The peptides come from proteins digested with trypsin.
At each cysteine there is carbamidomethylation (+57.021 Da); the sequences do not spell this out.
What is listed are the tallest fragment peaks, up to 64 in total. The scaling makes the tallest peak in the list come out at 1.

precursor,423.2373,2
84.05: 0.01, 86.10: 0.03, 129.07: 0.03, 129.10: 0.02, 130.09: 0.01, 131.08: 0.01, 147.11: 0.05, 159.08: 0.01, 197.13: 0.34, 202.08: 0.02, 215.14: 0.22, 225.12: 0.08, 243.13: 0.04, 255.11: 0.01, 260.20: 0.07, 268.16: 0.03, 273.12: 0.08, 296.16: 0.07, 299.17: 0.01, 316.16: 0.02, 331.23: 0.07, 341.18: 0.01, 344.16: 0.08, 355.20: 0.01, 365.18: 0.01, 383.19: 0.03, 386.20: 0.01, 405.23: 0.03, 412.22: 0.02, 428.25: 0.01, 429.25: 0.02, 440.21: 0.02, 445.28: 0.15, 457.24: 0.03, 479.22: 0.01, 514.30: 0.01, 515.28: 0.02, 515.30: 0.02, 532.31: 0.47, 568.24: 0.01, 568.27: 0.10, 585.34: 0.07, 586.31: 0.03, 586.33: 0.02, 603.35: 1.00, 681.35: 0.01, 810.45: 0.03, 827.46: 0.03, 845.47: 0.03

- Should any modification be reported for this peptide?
  None to report.

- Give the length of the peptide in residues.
  The peptide has 8 residues.

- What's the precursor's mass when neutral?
  It is 844.460 Da, since (m/z − 1.00728) × 2 gives that value.

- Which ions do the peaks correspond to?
  - 147.11: y1 +K
- 260.20: y2 +L
- 331.23: y3 +A
- 445.28: y4 +N
- 532.31: y5 +S
- 603.35: y6 +A
- 243.13: b2 +EI
- 129.10: y1-18
- 130.09: y1-17
- 428.25: y4-17
- 514.30: y5-18
- 515.28: y5-17
- 585.34: y6-18
- 586.31: y6-17
- 225.12: b2-18
- 296.16: b3-18
- 383.19: b4-18
- 568.27: b6-18
- 681.35: b7-18
- 215.14: a2
- 845.47: p
- 159.08: internal AS
- 202.08: internal SN
- 255.11: internal ASN-18
- 273.12: internal ASN
- 299.17: internal NAL
- 344.16: internal ASNA
- 386.20: internal IASN

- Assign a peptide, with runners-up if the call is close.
  EIASNALK, 99%